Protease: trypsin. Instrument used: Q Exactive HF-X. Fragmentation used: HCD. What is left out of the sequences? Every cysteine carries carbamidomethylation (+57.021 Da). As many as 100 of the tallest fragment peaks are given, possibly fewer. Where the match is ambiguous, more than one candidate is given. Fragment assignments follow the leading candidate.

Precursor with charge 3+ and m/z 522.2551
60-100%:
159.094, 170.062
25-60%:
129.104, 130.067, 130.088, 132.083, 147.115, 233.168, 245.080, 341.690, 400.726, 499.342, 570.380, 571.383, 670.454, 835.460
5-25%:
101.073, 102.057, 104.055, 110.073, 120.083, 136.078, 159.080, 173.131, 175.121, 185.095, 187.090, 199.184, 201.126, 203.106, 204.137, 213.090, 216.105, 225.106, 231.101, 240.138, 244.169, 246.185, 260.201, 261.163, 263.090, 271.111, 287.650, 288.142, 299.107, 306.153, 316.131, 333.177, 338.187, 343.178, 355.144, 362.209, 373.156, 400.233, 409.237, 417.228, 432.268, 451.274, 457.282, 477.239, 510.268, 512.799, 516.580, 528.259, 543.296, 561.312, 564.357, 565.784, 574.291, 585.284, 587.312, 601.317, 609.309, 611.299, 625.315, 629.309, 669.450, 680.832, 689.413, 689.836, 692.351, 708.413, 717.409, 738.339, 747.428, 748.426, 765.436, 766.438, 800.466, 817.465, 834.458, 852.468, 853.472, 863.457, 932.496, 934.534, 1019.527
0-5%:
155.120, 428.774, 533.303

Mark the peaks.
y1 147.115
y2 246.185
y3 432.268
y4 561.312
y5 689.413
y6 817.465
y6 2+ 409.237
y7 932.496
y8 1019.527
y8 2+ 510.268
y10 2+ 625.315
y11 2+ 689.836
b2 316.131
y1-H2O 129.104
y1-NH3 130.088
y4-H2O 543.296
y6-H2O 2+ 400.233
y6-NH3 2+ 400.726
y9-H2O 2+ 565.784
y11-H2O 2+ 680.832
a2 288.142
p-NH3 3+ 516.580
imm Q 101.073
imm E 102.057
imm W 159.094

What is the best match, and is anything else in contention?
- WETESDQKEWVK (99%)